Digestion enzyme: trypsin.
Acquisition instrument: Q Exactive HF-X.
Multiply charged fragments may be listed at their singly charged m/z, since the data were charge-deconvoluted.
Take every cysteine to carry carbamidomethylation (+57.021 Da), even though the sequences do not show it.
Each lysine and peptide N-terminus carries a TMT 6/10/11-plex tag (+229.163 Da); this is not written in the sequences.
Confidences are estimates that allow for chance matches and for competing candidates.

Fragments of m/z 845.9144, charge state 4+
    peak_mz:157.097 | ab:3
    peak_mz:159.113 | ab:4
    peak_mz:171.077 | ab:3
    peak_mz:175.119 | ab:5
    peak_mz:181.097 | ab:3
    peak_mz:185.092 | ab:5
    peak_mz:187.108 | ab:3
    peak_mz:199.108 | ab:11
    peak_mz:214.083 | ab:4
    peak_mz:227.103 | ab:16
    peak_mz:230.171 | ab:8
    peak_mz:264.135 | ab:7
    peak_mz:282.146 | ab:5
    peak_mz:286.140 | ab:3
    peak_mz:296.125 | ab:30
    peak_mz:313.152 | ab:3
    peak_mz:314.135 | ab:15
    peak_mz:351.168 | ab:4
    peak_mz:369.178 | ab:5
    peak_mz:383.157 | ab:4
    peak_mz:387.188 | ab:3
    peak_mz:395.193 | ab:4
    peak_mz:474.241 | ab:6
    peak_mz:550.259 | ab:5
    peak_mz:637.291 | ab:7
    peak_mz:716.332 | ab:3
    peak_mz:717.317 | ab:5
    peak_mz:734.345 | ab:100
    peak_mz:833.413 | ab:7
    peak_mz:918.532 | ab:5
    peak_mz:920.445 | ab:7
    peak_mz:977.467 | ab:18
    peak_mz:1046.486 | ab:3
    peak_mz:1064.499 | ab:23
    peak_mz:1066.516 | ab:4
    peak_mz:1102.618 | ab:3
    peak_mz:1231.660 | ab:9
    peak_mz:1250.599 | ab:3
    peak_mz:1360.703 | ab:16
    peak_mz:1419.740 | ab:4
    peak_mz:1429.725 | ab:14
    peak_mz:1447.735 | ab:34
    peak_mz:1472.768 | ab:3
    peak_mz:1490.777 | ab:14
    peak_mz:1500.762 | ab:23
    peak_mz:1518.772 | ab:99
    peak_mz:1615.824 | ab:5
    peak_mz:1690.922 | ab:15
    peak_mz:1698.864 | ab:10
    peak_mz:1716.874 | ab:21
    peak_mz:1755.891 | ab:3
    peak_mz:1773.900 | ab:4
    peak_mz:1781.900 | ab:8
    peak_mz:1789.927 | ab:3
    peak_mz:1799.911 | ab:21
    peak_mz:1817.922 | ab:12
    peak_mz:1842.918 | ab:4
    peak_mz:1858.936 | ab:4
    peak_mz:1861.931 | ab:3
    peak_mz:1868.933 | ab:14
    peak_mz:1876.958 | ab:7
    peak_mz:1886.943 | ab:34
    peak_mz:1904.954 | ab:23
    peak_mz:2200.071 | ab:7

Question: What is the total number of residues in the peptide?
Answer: 30 residues long.

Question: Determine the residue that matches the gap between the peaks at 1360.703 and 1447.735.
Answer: Gap: 87.032 | Match: serine (S) | Residue mass: 87.032

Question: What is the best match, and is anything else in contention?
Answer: EDKSPSEESAPTTSPESVSGSVPSSGSSGR
Posterior probability: 99%

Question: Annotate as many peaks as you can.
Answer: {"157.10": "internal SP-CO", "159.11": "internal SV-CO", "175.12": "y_1", "181.10": "internal PT-H2O", "185.09": "internal SP", "187.11": "internal SV", "199.11": "internal PT", "227.10": "internal PE", "230.17": "whole tag", "286.14": "internal TSP", "296.13": "internal PSE-H2O", "314.14": "internal PSE", "387.19": "internal PTTS", "474.24": "b_2", "550.26": "y_6", "637.29": "y_7", "716.33": "y_8-H2O", "717.32": "y_8-NH3", "734.35": "y_8", "833.41": "y_9", "918.53": "b_4", "920.45": "y_10", "977.47": "y_11", "1046.49": "y_12-H2O", "1064.50": "y_12", "1102.62": "b_6", "1231.66": "b_7", "1250.60": "y_14", "1360.70": "b_8", "1419.74": "a_9", "1429.73": "b_9-H2O", "1447.74": "b_9", "1490.78": "a_10", "1500.76": "b_10-H2O", "1518.77": "b_10", "1615.82": "b_11", "1698.86": "b_12-H2O", "1716.87": "b_12", "1789.93": "a_13", "1799.91": "b_13-H2O", "1817.92": "b_13", "1876.96": "a_14", "1886.94": "b_14-H2O", "1904.95": "b_14", "2200.07": "b_17-H2O"}

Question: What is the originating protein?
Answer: UV excision repair protein RAD23 homolog A (RAD23A, P54725), residues 120 to 149.